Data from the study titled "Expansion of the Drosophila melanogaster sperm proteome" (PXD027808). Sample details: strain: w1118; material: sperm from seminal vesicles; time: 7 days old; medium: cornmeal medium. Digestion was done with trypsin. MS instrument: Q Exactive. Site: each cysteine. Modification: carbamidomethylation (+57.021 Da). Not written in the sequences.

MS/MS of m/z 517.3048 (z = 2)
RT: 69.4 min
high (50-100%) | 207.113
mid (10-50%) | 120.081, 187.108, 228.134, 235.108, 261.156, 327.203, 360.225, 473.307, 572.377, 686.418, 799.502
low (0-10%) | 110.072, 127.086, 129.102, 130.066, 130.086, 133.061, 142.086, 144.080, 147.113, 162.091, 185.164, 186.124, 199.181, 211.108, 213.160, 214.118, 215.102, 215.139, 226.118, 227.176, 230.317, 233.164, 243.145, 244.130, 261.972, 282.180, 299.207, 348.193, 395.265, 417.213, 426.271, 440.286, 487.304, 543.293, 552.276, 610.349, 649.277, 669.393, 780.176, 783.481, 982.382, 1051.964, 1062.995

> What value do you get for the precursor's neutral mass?
The m/z less the proton mass (1.00728), all multiplied by 2, is 1032.595 Da.

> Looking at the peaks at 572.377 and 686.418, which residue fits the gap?
The spacing comes out at 114.041. That corresponds to asparagine (N), residue mass 114.043.

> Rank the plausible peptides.
SFINVLVNK [very high, 99%]

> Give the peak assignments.
imm F (120.081) | y1-18 (129.102) | y1-17 (130.086) | y1 (147.113) | VL-28 internal (185.164) | NV-28 internal (186.124) | a2 (207.113) | VL internal (213.160) | NV internal (214.118) | IN internal (228.134) | b2 (235.108) | y2-18 (243.145) | y2-17 (244.130) | y2 (261.156) | INV internal (327.203) | b3 (348.193) | y3 (360.225) | NVLV internal (426.271) | INVL internal (440.286) | y4 (473.307) | b5-18 (543.293) | y5 (572.377) | y6-17 (669.393) | y6 (686.418) | y7 (799.502)

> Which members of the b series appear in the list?
b2 and b3.

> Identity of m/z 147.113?
m/z 147.113: y1, the last residue (K), charge 1+.

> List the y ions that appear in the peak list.
y1, y2, y3, y4, y5, y6 and y7.

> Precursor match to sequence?
The m/z calculates to 517.3057, so the error is -1.7 ppm.